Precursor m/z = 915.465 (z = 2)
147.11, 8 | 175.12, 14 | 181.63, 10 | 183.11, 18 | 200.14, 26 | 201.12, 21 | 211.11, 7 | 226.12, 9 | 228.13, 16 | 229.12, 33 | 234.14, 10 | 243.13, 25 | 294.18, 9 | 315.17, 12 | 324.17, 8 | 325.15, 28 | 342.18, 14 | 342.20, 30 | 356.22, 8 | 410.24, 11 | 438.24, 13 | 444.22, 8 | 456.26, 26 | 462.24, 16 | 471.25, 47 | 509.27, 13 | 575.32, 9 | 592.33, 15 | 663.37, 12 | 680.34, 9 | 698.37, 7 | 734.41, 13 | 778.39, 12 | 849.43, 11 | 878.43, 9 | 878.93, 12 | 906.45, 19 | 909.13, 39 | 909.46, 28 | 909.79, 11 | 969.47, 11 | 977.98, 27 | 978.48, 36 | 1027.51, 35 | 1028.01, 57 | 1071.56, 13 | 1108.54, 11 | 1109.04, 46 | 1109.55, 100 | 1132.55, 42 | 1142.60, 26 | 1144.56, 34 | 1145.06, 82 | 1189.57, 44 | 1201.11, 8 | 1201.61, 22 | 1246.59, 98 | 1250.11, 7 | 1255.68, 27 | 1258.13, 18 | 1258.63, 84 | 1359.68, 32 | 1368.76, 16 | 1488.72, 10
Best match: DILELGGPEGDAASGTISK (confidence 99%)
PTMs: none
Chemical formula: C77H128N20O31
Share of listed intensity explained: 32%
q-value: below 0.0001
Order taken from the database: D1-I2, P8-E9, S14-I17
Peak annotations: 147.11 -> y1, 234.14 -> y2, 592.33 -> y6, 663.37 -> y7, 734.41 -> y8, 849.43 -> y9, 906.45 -> y10, 1132.55 -> y12, 1189.57 -> y13, 1246.59 -> y14, 1359.68 -> y15, 680.34 -> y15++, 1488.72 -> y16, 229.12 -> b2, 342.20 -> b3, 471.25 -> b4, 698.37 -> b7, 211.11 -> b2-H2O, 201.12 -> a2, 228.13 -> LGG internal, 356.22 -> ILE internal

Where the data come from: Taxonomy: Cricetulus griseus. Digestion was done with trypsin. These are HCD spectra acquired on Orbitrap Eclipse.